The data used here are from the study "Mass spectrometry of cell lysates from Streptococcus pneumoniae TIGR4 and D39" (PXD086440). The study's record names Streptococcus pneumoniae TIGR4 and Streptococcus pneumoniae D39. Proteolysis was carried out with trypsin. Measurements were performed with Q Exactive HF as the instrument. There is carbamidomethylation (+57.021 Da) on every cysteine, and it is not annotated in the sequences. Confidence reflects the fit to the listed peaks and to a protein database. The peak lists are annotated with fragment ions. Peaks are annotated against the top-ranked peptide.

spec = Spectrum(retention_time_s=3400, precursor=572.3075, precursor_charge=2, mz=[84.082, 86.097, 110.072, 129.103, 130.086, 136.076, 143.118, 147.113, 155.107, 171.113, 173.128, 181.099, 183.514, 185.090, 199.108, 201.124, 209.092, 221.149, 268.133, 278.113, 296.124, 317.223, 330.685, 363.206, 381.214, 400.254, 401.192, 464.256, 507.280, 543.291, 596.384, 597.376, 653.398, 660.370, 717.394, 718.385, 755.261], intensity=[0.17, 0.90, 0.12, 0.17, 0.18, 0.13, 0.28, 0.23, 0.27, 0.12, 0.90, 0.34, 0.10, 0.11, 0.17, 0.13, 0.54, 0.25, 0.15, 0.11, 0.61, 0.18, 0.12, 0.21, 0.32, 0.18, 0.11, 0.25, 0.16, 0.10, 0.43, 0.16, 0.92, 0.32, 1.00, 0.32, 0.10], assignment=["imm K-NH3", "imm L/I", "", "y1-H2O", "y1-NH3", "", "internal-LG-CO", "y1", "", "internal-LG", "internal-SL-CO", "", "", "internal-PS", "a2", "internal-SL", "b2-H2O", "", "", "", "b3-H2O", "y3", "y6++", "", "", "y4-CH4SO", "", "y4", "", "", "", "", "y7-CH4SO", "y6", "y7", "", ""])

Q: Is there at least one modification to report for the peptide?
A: Yes, list oxidation on M8.

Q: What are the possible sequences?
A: EPSLGPVM(+15.99)GIK [almost certain, 99%]